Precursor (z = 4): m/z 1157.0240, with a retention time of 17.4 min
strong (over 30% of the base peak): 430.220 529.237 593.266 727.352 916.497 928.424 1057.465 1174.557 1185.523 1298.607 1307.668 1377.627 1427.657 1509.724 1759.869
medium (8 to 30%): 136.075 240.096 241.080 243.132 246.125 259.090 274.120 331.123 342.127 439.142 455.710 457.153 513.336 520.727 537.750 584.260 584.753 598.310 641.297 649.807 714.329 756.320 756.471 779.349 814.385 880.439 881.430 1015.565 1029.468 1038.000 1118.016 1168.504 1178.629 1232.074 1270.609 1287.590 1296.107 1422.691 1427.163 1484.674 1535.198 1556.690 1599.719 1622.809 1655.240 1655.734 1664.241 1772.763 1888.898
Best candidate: C(cam)IRPAESNEQIEETDVYQDLC(cam)WEHLSDEYVC(cam)SRPLVGK - 99%
Molecular formula: C197H302N54O69S3; Calculated mass: 4624.0945 Da; Precursor mass error: -6.0 ppm; Intensity explained: 95%; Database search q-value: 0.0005; Source protein: Latent-transforming growth factor beta-binding protein 1 (LTBP1, Q14766); Residues: 1506-1543; Neutral mass: 4624.067 Da
What each peak is: 136.075 immonium Y, 241.080 internal EE-18, 243.132 internal IE, 246.125 a2, 259.090 internal EE, 274.120 b2, 331.123 internal ESN, 430.220 b3, 455.710 b8-18^2, 513.336 y5, 520.727 b9-17^2, 529.237 b9^2, 584.260 b10-18^2, 584.753 b10-17^2, 593.266 b10^2, 598.310 b5, 641.297 b11-17^2, 649.807 b11^2, 714.329 b12^2, 727.352 b6, 756.471 y7, 814.385 b7, 880.439 y15^2, 916.497 y8, 928.424 b8, 1015.565 y9, 1029.468 a9, 1038.000 y17^2, 1057.465 b9, 1118.016 y18^2, 1168.504 b10-17, 1174.557 y19^2, 1178.629 y10, 1185.523 b10, 1232.074 y20^2, 1270.609 a11, 1287.590 y21-17^2, 1296.107 y21^2, 1298.607 b11, 1307.668 y11, 1377.627 y22^2, 1422.691 y12, 1427.163 y23^2, 1427.657 b12, 1484.674 y24^2, 1509.724 y13, 1535.198 y25^2, 1556.690 b13, 1599.719 y26^2, 1622.809 y14, 1655.240 y27-18^2, 1655.734 y27-17^2, 1664.241 y27^2, 1759.869 y15, 1772.763 b15, 1888.898 y16

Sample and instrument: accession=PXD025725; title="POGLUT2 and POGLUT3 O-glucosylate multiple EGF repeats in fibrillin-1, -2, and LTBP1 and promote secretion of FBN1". Taxonomy: Homo sapiens. The digest was prepared with trypsin. The instrument was Q Exactive, and the fragmentation method was HCD.